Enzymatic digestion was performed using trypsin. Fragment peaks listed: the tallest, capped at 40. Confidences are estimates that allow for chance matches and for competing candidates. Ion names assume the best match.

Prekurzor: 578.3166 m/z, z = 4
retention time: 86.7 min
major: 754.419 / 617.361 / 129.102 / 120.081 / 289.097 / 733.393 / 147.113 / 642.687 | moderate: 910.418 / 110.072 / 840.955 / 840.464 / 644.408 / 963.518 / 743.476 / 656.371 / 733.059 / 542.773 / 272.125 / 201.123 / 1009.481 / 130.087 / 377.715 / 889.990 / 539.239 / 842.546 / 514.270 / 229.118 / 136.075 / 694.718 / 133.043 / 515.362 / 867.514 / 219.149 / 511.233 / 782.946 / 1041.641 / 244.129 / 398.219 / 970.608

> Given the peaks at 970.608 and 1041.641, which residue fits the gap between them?
A difference of 71.033 is observed; it matches alanine (A), residue mass 71.037.

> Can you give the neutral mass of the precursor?
2309.237 Da [(m/z − 1.00728) × 4].

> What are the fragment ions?
147.113  y1 +K
515.362  y4 +LVR
644.408  y5 +E
743.476  y6 +V
842.546  y7 +V
970.608  y8 +Q
1041.641  y9 +A
782.946  y13++
840.464  y14++ +D
889.990  y15++ +V
963.518  y16++ +F
642.687  y16+++
694.718  y18+++ +GV
733.059  y19+++ +N[Deamidated]
229.118  b2 +IN[Deamidated]
129.102  y1-H2O
130.087  y1-NH3
514.270  b5-H2O
201.123  a2
244.129  int(DK)
272.125  int(N[Deamidated]GV)
110.072  imm. H
120.081  imm. F
733.393  y19+++ isotope

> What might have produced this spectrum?
IN[Deamidated]GVFVDKEEHAQVVELVRK
ID confidence: confident, 98%